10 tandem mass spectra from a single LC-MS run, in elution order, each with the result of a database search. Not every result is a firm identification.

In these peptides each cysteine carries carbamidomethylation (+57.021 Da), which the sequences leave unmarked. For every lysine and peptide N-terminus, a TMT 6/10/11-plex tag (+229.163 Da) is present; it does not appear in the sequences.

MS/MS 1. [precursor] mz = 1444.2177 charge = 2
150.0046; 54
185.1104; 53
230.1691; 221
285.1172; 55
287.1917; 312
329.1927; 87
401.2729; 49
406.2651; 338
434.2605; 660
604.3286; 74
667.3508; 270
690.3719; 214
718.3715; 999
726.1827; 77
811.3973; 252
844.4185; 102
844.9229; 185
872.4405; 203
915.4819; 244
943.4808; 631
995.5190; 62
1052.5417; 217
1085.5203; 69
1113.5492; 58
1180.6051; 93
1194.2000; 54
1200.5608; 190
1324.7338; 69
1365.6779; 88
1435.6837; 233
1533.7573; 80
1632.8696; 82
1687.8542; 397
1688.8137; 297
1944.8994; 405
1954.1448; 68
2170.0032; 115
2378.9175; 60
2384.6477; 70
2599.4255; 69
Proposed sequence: GFP(+15.99)GNPGAP(+15.99)GSPGPAGQQGAIGSP(+15.99)GPAGPR
Match confidence: 70%
Alternatives: none in contention
Observed mass: 2886.421 Da
Annotation: 718.3715 [b5], 434.2605 [b2], 943.4808 [b8], 1687.8542 [y19], 406.2651 [a2], 287.1917 [b1], 667.3508 [y7], 811.3973 [y9], 915.4819 [a8], 1435.6837 [precursor-NH3^2+], 230.1691 [intact tag], 1052.5417 [y12], 690.3719 [a5], 872.4405 [b7], 1200.5608 [b11], 844.9229 [y19^2+ M+1], 844.4185 [y19^2+], 1180.6051 [y13], 1365.6779 [y15], 329.1927 [y3], 1533.7573 [y17], 604.3286 [b4], 1085.5203 [y25^2+], 995.5190 [y11], 1113.5492 [b10], 285.1172 [internal P(+15.99)GN]

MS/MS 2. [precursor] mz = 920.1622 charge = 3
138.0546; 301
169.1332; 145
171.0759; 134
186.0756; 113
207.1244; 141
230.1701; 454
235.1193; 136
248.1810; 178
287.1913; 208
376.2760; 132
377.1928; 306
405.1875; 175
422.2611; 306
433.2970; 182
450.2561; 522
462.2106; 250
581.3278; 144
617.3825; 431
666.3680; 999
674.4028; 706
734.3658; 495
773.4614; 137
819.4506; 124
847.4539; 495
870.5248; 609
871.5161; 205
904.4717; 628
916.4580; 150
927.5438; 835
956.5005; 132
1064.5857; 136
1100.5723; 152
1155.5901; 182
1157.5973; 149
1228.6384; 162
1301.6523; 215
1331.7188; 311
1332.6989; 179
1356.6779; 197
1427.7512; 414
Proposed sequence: GYP(+15.99)GNIGPVGAAGAP(+15.99)GPHGPVGP(+15.99)AGK
Match confidence: 70%
Alternatives: none in contention
Observed mass: 2757.465 Da
Annotation: 666.3680 [y12^2+], 927.5438 [y8], 674.4028 [y5], 904.4717 [b7], 870.5248 [y7], 450.2561 [b2], 734.3658 [b5], 847.4539 [b6], 230.1701 [intact tag], 617.3825 [y4], 1427.7512 [b14], 1331.7188 [y12], 422.2611 [a2], 462.2106 [internal P(+15.99)GPHG], 287.1913 [b1], 433.2970 [y2], 405.1875 [internal P(+15.99)GPH], 1228.6384 [b11], 1100.5723 [b9], 916.4580 [b18^2+], 1157.5973 [b10], 581.3278 [y10^2+], 207.1244 [internal PH-CO], 773.4614 [y6], 235.1193 [internal PH], 1064.5857 [y9], 171.0759 [internal P(+15.99)G], 956.5005 [y20^2+], 376.2760 [y1], 819.4506 [a6]

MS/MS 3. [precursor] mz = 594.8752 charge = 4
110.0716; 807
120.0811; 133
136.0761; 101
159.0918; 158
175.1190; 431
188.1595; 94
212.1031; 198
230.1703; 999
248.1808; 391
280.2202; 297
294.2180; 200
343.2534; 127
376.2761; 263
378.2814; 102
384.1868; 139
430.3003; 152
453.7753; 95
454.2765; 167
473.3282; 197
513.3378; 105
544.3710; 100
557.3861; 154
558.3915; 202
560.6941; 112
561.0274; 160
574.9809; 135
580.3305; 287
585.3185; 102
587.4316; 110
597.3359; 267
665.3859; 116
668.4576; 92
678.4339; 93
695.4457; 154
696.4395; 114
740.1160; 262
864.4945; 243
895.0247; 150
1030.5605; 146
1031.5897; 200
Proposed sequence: KPVLEEKPAVPVPER isolated at M+1
Match confidence: 65%
Alternatives: none in contention
Observed mass: 2375.472 Da (M+1 peak)
Annotation: 230.1703 [intact tag], 175.1190 [y1], 597.3359 [y5], 864.4945 [y8], 294.2180 [b1^2+], 561.0274 [b9^3+ M+1], 895.0247 [y14^2+], 384.1868 [y3-NH3], 560.6941 [b9^3+], 587.4316 [b1], 513.3378 [b5^2+]

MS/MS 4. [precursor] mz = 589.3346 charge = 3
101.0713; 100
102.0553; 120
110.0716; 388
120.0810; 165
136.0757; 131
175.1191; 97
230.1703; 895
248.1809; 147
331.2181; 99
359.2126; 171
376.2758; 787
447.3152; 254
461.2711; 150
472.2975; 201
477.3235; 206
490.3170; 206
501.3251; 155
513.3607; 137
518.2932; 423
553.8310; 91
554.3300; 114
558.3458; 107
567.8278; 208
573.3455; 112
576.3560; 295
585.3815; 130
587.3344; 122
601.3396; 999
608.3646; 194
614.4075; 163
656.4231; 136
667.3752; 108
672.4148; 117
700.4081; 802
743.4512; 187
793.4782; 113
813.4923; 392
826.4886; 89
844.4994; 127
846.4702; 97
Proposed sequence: EIEQNGASRSSK isolated at M+2
Match confidence: 85%
Alternatives: none in contention
Mods: only the fixed ones; Molecular formula: C67[13C]8H128N20[15N]2O26; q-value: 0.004; Species: Homo sapiens; Observed mass: 1764.982 Da (M+2 peak)
Annotation: 601.3396 [b3], 230.1703 [intact tag], 376.2758 [y1], 518.2932 [y8^2+], 472.2975 [b2], 359.2126 [b1], 461.2711 [y7^2+], 102.0553 [imm. E], 793.4782 [y5], 573.3455 [a3], 101.0713 [imm. Q], 331.2181 [a1]

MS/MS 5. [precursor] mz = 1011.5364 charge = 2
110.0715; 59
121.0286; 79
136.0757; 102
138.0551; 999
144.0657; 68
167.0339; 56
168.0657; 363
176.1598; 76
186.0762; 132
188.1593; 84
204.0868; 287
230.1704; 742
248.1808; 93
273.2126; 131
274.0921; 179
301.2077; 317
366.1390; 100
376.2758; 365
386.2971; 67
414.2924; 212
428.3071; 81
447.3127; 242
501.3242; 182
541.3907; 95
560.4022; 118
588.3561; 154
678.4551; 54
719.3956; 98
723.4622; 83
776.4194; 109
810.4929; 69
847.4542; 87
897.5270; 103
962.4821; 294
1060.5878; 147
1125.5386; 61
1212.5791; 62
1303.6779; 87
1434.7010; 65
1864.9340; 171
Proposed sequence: ALSSMGAN(+0.98)YSSYLAK
Match confidence: 99%
Alternatives: none in contention
Mods: deamidation on N8; Molecular formula: C84[13C]8H146N18[15N]2O28S; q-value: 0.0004; Species: Homo sapiens; Observed mass: 2021.058 Da
Annotation: 230.1704 [intact tag], 376.2758 [y1], 301.2077 [b1], 962.4821 [b8], 447.3127 [y2], 414.2924 [b2], 501.3242 [b3], 588.3561 [b4], 1060.5878 [y7], 273.2126 [a1], 560.4022 [y3], 776.4194 [b6], 897.5270 [y6], 136.0757 [imm. Y], 719.3956 [b5], 1303.6779 [y10], 847.4542 [b7], 723.4622 [y4], 810.4929 [y5], 386.2971 [a2], 1212.5791 [b10], 1125.5386 [b9]

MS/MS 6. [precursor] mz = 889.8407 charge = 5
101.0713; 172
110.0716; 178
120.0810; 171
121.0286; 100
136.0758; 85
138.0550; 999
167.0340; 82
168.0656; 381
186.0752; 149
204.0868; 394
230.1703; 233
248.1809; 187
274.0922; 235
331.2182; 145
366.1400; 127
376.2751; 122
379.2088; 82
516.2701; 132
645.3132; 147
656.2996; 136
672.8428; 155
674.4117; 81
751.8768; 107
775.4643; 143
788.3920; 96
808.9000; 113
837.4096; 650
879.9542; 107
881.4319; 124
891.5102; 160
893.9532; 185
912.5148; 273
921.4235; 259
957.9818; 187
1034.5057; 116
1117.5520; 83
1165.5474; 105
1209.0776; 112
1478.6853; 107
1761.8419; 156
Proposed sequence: TPFVTHPGYDTGNGIQLPGTSGQQPSVGQQMIFEEHGFR isolated at M+1
Match confidence: 98%
Alternatives: none in contention
Mods: only the fixed ones; Molecular formula: C194[13C]4H296N53[15N]O61S; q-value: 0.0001; Species: Homo sapiens; Observed mass: 4444.167 Da (M+1 peak)
Annotation: 837.4096 [b14^2+], 912.5148 [b6], 921.4235 [y7], 230.1703 [intact tag], 957.9818 [b16^2+], 893.9532 [b15^2+], 110.0716 [imm. H], 101.0713 [imm. Q], 120.0810 [imm. F], 1761.8419 [y15], 672.8428 [b10^2+], 645.3132 [y5], 331.2182 [b1], 516.2701 [y4], 881.4319 [y15^2+], 1034.5057 [y8], 808.9000 [b13^2+], 1209.0776 [y22^2+], 751.8768 [b12^2+], 1478.6853 [y12], 1165.5474 [y9], 136.0758 [imm. Y], 379.2088 [y3], 674.4117 [b4]

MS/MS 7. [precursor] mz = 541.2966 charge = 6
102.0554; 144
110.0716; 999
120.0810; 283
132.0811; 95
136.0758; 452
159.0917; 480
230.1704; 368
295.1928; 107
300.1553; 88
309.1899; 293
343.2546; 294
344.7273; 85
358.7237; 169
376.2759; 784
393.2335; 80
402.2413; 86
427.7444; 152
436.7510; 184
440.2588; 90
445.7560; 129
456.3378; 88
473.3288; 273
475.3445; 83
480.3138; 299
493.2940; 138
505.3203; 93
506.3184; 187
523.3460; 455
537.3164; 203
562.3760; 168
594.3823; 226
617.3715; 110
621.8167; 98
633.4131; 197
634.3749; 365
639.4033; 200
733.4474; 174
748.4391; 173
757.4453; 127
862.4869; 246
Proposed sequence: LHHVSSLAWLDEHTLVTTSHDASVK isolated at M+1
Match confidence: 90%
Alternatives: none in contention
Mods: only the fixed ones; Molecular formula: C139[13C]8H231N37[15N]2O43; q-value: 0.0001; Species: Homo sapiens; Observed mass: 3241.736 Da (M+1 peak)
Annotation: 110.0716 [imm. H], 376.2759 [y1], 159.0917 [imm. W], 230.1704 [intact tag], 480.3138 [b2], 343.2546 [b1], 309.1899 [b3^2+], 633.4131 [y4], 436.7510 [b6-H2O^2+], 748.4391 [y5], 358.7237 [b4^2+], 562.3760 [y3], 102.0554 [imm. E], 493.2940 [b7-H2O^2+], 445.7560 [b6^2+], 617.3715 [b3], 402.2413 [b5^2+], 475.3445 [y2], 393.2335 [b5-H2O^2+]

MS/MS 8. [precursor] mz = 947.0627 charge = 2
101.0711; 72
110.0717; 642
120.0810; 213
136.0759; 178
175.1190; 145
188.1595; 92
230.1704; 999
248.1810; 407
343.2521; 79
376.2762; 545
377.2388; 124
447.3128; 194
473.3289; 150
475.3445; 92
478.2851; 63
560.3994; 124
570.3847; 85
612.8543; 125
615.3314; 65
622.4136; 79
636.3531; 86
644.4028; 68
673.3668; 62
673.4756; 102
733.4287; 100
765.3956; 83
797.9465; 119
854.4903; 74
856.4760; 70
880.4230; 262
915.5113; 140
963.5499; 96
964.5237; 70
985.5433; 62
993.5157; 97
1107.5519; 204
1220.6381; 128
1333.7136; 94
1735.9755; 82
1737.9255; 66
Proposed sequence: FTSAEDLNLLIAK
Match confidence: 99%
Alternatives: none in contention
Mods: only the fixed ones; Molecular formula: C81[13C]8H147N17[15N]2O25; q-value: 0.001; Species: Homo sapiens; Observed mass: 1892.111 Da; Cleavage: one end was not made by the enzyme
Annotation: 230.1704 [intact tag], 376.2762 [y1], 880.4230 [b6], 120.0810 [imm. F], 1107.5519 [b8], 447.3128 [y2], 1220.6381 [b9], 560.3994 [y3], 377.2388 [b1], 673.4756 [y4], 993.5157 [b7], 1333.7136 [b10], 636.3531 [b4], 765.3956 [b5], 478.2851 [b2]

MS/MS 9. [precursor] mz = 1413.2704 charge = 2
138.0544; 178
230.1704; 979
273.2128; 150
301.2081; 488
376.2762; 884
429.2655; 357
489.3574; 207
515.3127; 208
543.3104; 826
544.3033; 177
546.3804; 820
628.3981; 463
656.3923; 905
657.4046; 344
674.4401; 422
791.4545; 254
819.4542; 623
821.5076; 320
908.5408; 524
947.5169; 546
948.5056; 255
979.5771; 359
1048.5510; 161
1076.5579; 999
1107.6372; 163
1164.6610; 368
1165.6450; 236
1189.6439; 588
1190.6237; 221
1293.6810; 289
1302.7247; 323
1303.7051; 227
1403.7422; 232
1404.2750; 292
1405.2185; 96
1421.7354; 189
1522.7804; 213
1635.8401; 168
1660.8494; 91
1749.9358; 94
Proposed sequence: AQNLYQELLTQEGQASFQGLK isolated at M+1
Match confidence: 99%
Alternatives: none in contention
Mods: only the fixed ones; Molecular formula: C120[13C]8H204N30[15N]2O39; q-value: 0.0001; Species: Homo sapiens; Observed mass: 2824.526 Da (M+1 peak)
Annotation: 1076.5579 [b7], 230.1704 [intact tag], 656.3923 [b4], 376.2762 [y1], 543.3104 [b3], 546.3804 [y3], 819.4542 [b5], 1189.6439 [b8], 947.5169 [b6], 908.5408 [y6], 301.2081 [b1], 628.3981 [a4], 674.4401 [y4], 1164.6610 [y9], 979.5771 [y7], 429.2655 [b2], 657.4046 [y4-NH3], 1302.7247 [b9], 821.5076 [y5], 515.3127 [a3], 489.3574 [y2], 1107.6372 [y8], 273.2128 [a1]

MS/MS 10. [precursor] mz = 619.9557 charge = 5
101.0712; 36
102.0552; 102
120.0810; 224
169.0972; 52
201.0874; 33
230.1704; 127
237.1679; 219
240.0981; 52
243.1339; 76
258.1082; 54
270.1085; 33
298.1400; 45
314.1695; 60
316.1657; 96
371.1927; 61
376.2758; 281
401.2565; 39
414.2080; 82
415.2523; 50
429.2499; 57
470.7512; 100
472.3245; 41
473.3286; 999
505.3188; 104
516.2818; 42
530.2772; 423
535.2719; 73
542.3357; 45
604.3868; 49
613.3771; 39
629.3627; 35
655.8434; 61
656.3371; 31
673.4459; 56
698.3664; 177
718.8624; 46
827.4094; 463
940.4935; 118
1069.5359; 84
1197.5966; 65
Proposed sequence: NADPAELEQIVLSPAFILAAESLPK isolated at M+1
Match confidence: 90%
Alternatives: none in contention
Mods: only the fixed ones; Molecular formula: C136[13C]8H234N30[15N]2O42; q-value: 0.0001; Species: Homo sapiens; Observed mass: 3094.742 Da (M+1 peak)
Annotation: 473.3286 [y2], 827.4094 [b6], 530.2772 [b3], 376.2758 [y1], 120.0810 [imm. F], 237.1679 [y2^2+], 698.3664 [b5], 230.1704 [intact tag], 940.4935 [b7], 102.0552 [imm. E], 316.1657 [internal PAF], 1069.5359 [b8], 243.1339 [internal EL], 1197.5966 [b9], 371.1927 [internal LEQ], 314.1695 [internal AEL], 429.2499 [internal PAFI], 673.4459 [y4], 258.1082 [internal EQ], 240.0981 [internal EQ-H2O], 169.0972 [internal PA], 415.2523 [b2], 298.1400 [internal PAE], 542.3357 [internal PAFIL], 101.0712 [imm. Q], 201.0874 [internal AE]

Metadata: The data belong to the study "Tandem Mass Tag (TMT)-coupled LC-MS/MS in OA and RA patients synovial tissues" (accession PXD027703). The sample was obtained from Homo sapiens. Recorded for this sample: run type: fraction series; material: synovial tissue; mixed groups: rheumatoid arthritis pools and osteoarthritis pools; extract: high pH reversed-phase peptide fraction. Proteins were subjected to digestion with trypsin. Measured on Q Exactive (HCD).